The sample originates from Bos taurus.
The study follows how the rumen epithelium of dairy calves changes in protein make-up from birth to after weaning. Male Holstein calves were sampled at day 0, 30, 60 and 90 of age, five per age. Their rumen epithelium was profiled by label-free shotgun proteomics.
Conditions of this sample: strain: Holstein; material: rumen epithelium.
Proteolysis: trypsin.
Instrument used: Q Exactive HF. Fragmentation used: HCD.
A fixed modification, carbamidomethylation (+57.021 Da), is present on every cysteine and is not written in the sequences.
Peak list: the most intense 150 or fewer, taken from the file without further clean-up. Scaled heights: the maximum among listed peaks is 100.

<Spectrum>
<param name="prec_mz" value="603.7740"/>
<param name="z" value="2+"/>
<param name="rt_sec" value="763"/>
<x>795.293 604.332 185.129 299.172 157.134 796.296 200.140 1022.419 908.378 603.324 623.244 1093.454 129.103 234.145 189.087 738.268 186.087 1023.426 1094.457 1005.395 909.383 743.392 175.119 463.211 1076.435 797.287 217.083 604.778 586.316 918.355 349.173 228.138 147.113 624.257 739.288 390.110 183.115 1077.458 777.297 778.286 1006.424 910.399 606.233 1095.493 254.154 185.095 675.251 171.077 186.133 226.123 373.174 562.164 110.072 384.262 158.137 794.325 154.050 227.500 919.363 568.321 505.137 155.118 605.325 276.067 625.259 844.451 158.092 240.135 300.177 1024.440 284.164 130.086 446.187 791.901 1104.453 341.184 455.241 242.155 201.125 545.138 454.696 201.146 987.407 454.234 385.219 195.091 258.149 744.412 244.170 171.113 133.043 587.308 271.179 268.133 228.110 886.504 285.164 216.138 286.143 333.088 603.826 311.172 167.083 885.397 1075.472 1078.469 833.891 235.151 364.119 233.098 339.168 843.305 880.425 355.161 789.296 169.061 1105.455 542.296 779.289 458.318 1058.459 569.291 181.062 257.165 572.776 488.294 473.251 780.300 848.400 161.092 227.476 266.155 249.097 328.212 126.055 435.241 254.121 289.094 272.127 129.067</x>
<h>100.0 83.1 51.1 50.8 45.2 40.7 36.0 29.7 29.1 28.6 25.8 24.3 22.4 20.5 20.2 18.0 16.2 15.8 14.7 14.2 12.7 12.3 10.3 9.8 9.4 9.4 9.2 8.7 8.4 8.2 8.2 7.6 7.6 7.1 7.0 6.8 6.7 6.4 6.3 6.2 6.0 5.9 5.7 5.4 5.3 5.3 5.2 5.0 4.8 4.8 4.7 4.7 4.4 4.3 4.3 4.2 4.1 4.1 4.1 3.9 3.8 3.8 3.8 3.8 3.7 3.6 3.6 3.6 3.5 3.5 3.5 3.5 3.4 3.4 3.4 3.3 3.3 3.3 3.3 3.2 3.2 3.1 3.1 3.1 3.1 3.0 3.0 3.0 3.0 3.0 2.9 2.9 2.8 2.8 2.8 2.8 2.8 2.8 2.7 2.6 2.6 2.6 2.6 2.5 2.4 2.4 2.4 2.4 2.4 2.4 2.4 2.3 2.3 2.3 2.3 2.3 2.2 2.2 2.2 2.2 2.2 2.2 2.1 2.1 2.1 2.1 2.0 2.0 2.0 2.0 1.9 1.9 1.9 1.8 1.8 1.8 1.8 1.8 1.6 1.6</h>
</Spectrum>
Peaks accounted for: y1 +K 147.113, y2 +S 234.145, y3 +D 349.173, y4 +N 463.211, y5 +C 623.244, y6 +N[Deamidated] 738.268, y7 +G 795.293, y8 +L 908.378, y8^2+ 454.696, y9 +N 1022.419, y10 +A 1093.454, b2 +IA 185.129, b3 +N 299.172, y1-H2O 129.103, y1-NH3 130.086, y2-H2O 216.138, y4-NH3 446.187, y9-NH3 1005.395, y10-NH3 1076.435, a2 157.134, a3 271.179, int AN-CO 158.092, int LG 171.113, int AN 186.087, int N[Deamidated]C 276.067, int GN[Deamidated]C 333.088, int N[Deamidated]CN 390.110, int N[Deamidated]CND 505.137, imm. C(cam) 133.043, a2 M+1 158.137, b2 M+1 186.133, y2 M+1 235.151, b3 M+1 300.177, y7 M+1 796.296, y8 M+1 909.383, y9 M+1 1023.426, y10 M+1 1094.457
Proposed peptides:
- IANLGN[Deamidated]CNDSK	0.99
Formula: C47H79N15O20S
Calculated monoisotopic mass: 1205.5347 Da
Share of listed intensity explained: 53%
Cleavages seen: 10 of 10
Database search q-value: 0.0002
Taxon: Bos taurus
Stretches of unproven order: none